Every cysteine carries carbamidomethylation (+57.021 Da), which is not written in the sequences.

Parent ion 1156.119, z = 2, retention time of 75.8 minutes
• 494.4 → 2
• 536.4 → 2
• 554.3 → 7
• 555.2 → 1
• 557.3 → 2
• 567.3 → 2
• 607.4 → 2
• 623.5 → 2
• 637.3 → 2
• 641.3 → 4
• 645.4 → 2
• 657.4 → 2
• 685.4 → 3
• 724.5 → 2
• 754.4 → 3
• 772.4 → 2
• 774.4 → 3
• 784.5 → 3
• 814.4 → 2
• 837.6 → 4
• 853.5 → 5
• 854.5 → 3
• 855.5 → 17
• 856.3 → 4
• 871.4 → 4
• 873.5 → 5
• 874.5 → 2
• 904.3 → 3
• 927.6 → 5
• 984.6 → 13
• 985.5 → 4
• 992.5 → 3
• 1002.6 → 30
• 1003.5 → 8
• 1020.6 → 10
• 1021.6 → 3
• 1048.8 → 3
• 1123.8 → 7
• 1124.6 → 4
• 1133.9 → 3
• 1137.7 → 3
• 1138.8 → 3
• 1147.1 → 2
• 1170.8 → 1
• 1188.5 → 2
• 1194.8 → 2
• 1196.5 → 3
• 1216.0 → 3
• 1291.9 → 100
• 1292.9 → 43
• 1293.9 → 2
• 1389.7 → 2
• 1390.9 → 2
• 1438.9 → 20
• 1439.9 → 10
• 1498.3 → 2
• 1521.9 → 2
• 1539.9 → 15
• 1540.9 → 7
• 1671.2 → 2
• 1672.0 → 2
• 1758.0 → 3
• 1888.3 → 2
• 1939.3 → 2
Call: PITLESMTFPAPVIEQAIEPK [very strong, 99%]
Mods: none
Formula: C106H171N23O32S
Calculated monoisotopic mass: 2310.2181 Da
Share of listed intensity explained: 75%
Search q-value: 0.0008
From protein: Elongation factor G (fusA, A0A9X5LUN3)
Residues: 397-417
Taxon: Cutibacterium granulosum
Neutral mass: 2310.223 Da
Specificity: one end was not made by the enzyme
Stretches of unproven order: P1-E5, P10-A11, P12-V13, I14-E15, Q16-K21
Annotation:
• 494.4 → 2 ?
• 536.4 → 2 b5-H2O
• 554.3 → 7 b5
• 555.2 → 1 b5 M+1
• 557.3 → 2 ?
• 567.3 → 2 ?
• 607.4 → 2 ?
• 623.5 → 2 ?
• 637.3 → 2 ?
• 641.3 → 4 b6
• 645.4 → 2 ?
• 657.4 → 2 ?
• 685.4 → 3 y6
• 724.5 → 2 ?
• 754.4 → 3 b7-H2O
• 772.4 → 2 ?
• 774.4 → 3 ?
• 784.5 → 3 ?
• 814.4 → 2 ?
• 837.6 → 4 ?
• 853.5 → 5 ?
• 854.5 → 3 ?
• 855.5 → 17 b8-H2O
• 856.3 → 4 b8-H2O M+1
• 871.4 → 4 ?
• 873.5 → 5 b8
• 874.5 → 2 b8 M+1
• 904.3 → 3 ?
• 927.6 → 5 y8
• 984.6 → 13 ?
• 985.5 → 4 ?
• 992.5 → 3 ?
• 1002.6 → 30 b9-H2O
• 1003.5 → 8 b9-H2O M+1
• 1020.6 → 10 b9
• 1021.6 → 3 b9 M+1
• 1048.8 → 3 ?
• 1123.8 → 7 y10
• 1124.6 → 4 ?
• 1133.9 → 3 ?
• 1137.7 → 3 ?
• 1138.8 → 3 ?
• 1147.1 → 2 ?
• 1170.8 → 1 b11-H2O
• 1188.5 → 2 ?
• 1194.8 → 2 ?
• 1196.5 → 3 ?
• 1216.0 → 3 ?
• 1291.9 → 100 y12
• 1292.9 → 43 y12 M+1
• 1293.9 → 2 ?
• 1389.7 → 2 ?
• 1390.9 → 2 ?
• 1438.9 → 20 y13
• 1439.9 → 10 y13 M+1
• 1498.3 → 2 ?
• 1521.9 → 2 y14-H2O
• 1539.9 → 15 y14
• 1540.9 → 7 y14 M+1
• 1671.2 → 2 ?
• 1672.0 → 2 ?
• 1758.0 → 3 y16
• 1888.3 → 2 ?
• 1939.3 → 2 ?

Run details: Taxonomy: Cutibacterium granulosum DSM 20700. Protein cleavage by trypsin. Note that the data were acquired on Orbitrap Fusion Lumos with CID fragmentation. Low-resolution MS/MS; allow 0.5 m/z on fragment masses.